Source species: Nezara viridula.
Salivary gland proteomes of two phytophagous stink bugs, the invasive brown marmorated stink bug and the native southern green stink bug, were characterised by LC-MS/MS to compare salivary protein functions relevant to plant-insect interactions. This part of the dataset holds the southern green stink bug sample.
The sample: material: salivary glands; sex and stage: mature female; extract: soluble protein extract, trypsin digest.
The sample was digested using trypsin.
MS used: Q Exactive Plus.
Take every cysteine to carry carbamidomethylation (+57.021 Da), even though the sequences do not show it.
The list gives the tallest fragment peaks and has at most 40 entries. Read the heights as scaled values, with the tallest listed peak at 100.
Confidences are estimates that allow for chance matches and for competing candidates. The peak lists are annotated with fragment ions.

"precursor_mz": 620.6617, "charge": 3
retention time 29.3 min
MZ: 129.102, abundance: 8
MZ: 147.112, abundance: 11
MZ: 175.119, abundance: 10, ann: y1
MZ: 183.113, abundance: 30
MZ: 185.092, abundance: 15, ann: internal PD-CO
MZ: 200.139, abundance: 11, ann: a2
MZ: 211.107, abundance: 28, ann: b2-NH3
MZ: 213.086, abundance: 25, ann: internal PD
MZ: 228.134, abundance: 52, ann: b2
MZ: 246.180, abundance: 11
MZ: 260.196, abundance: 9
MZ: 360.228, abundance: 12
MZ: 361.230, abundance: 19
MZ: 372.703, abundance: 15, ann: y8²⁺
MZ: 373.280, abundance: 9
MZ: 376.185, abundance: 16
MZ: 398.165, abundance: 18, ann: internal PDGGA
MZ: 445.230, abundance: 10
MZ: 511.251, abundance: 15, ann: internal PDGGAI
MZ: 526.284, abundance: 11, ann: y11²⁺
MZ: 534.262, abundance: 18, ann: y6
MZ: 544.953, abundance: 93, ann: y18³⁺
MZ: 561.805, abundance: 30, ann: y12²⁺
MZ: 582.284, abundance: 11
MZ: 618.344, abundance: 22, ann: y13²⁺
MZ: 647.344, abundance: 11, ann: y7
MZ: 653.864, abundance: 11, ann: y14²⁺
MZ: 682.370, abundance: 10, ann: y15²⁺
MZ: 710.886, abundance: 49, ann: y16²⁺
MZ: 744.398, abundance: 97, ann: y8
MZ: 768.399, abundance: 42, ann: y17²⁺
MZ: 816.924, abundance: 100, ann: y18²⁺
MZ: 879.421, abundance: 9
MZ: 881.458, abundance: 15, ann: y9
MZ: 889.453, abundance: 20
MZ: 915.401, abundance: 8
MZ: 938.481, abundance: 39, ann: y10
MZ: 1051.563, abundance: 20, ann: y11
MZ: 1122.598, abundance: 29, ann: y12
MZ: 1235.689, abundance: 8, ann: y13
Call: LNPDGGAIALGHPLGASGSR
Assignment confidence: 0.99
Next best: none in contention
Modified residues: none; Calculated mass: 1858.9650 Da; Precursor mass error: -0.9 ppm; Matched intensity: 81%; Bonds covered: 14 of 19; From protein: Uncharacterized protein (NEZAVI_LOCUS3092, A0A9P0E5U9); Location: 344-363; Precursor neutral mass: 1858.963 Da; Order taken from the database: L1-N2, G15-S19